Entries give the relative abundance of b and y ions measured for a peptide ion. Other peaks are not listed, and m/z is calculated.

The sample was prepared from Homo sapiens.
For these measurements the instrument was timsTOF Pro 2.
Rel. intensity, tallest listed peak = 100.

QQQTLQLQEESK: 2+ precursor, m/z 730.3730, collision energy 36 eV
- 492.230 / 32 y4
- 620.289 / 33 y5
- 733.373 / 100 y6
- 861.431 / 38 y7
- 974.515 / 38 y8
- 1075.563 / 19 y9
- 1097.559 / 91 b9
- 1203.622 / 30 y10
- 1226.601 / 43 b10

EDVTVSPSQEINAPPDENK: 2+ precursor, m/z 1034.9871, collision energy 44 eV
- 445.193 / 70 b4
- 544.261 / 100 b5
- 699.331 / 93 y6
- 1072.479 / 20 b10
- 1370.643 / 57 b13
- 1525.713 / 8 y14

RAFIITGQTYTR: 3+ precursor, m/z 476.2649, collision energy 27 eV
- 375.214 / 100 b3
- 439.230 / 53 y3
- 488.298 / 66 b4
- 540.278 / 56 y4
- 601.382 / 38 b5
- 668.336 / 60 y5
- 725.358 / 77 y6
- 759.451 / 36 b7
- 826.405 / 46 y7
- 939.489 / 41 y8

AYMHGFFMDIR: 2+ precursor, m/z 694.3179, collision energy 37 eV
- 288.203 / 66 y2
- 403.230 / 99 y3
- 503.207 / 29 b4
- 534.270 / 7 y4
- 560.229 / 79 b5
- 681.339 / 62 y5
- 707.297 / 84 b6
- 828.407 / 100 y6
- 854.365 / 49 b7
- 885.429 / 60 y7
- 1022.488 / 34 y8
- 1100.433 / 43 b9
- 1153.528 / 52 y9

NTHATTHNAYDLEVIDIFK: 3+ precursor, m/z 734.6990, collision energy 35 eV
- 353.157 / 24 b3
- 382.178 / 33 b7^2
- 407.265 / 38 y3
- 439.199 / 44 b8^2
- 474.718 / 46 b9^2
- 522.292 / 33 y4
- 556.249 / 52 b10^2
- 613.763 / 89 b11^2
- 626.289 / 25 b6
- 627.834 / 37 y10^2
- 635.376 / 69 y5
- 663.353 / 53 y11^2
- 670.305 / 50 b12^2
- 734.445 / 25 y6
- 734.826 / 100 b13^2
- 763.348 / 56 b7
- 784.360 / 29 b14^2
- 788.904 / 36 y13^2
- 863.487 / 55 y7
- 889.952 / 38 y15^2
- 925.470 / 55 y16^2
- 954.958 / 43 b17^2
- 976.571 / 41 y8
- 994.000 / 28 y17^2
- 1091.598 / 19 y9
- 1111.492 / 24 b10
- 1254.662 / 14 y10
- 1325.699 / 27 y11
- 1339.603 / 18 b12
- 1439.742 / 36 y12